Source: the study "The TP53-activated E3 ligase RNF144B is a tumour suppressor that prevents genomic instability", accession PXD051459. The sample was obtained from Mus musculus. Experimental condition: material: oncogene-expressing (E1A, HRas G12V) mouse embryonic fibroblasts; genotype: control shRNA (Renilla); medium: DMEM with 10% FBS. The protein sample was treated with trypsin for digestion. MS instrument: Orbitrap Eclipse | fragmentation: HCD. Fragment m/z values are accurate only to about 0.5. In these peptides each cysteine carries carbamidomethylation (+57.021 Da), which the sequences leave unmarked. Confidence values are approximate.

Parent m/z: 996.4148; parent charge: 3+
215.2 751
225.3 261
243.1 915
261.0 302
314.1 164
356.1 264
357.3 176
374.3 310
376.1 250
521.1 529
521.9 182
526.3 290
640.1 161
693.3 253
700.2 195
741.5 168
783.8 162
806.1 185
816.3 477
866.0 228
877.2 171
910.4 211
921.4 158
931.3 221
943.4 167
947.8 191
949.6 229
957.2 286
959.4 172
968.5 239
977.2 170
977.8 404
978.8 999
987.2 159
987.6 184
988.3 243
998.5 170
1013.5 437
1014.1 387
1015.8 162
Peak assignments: {"243.1": "b2+", "215.2": "a2+", "521.1": "y5+", "1013.5": "y20++", "374.3": "b3+", "261.0": "y5++ or y2-NH3+", "356.1": "b3-H2O+", "693.3": "y7+", "949.6": "y18++", "959.4": "y11-H2O+"}
Putative IDs:
  ELMEDSAGEGATQFHDYEGGGIGDGEGMK (fairly confident, 90%)
Mods: none; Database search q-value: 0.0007; Protein match: Midasin (Mdn1, A2ANY6); Precursor neutral mass: 2986.223 Da; Order not shown by the fragments: E1-L2, E4-E9, G10-A11, T12-I22, G23-D24, G25-K29